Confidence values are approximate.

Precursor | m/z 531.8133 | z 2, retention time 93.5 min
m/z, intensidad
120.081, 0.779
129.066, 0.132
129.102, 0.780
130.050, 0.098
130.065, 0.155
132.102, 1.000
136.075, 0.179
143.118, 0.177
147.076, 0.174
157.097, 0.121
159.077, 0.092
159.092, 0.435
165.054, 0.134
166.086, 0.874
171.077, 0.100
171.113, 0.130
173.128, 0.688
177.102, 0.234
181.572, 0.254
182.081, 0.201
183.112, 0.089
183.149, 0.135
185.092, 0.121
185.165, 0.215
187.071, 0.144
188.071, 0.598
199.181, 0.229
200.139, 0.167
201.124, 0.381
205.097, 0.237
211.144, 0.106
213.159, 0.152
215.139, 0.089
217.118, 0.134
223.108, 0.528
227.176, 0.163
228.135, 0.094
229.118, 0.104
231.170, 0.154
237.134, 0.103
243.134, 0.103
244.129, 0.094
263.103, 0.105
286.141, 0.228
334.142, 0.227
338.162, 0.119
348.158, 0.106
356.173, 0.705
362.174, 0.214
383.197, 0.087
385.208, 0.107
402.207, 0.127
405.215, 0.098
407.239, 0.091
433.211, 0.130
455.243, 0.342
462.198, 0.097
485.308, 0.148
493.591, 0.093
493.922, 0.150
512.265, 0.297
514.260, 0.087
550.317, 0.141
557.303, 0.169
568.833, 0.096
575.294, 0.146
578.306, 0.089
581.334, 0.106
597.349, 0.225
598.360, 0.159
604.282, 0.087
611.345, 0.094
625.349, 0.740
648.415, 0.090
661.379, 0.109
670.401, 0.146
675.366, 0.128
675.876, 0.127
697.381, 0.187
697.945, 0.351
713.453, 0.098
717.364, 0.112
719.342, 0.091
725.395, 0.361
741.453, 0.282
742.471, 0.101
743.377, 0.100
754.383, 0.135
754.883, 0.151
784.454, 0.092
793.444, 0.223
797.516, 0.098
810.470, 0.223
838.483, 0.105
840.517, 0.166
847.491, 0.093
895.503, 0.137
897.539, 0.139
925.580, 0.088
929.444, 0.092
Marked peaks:
y1 +F 166.086
y2 +G 223.108
b7 741.453
b8 +V 840.517
b9 +G 897.539
y2-H2O 205.097
a7 713.453
Imm-F 120.081
Call: KLTIVDAVGF, 90%
PTMs: none
Formula: C50H83N11O14
Calculated monoisotopic mass: 1061.6121 Da
Mass error: -0.0 ppm
Explained intensity: 15%
Species: Homo sapiens
Measured neutral mass: 1061.612 Da

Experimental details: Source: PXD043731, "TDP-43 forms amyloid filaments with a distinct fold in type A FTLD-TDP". organism=Homo sapiens. The digest was prepared with chymotrypsin. For these measurements the instrument was Orbitrap Eclipse and fragmentation was done by HCD.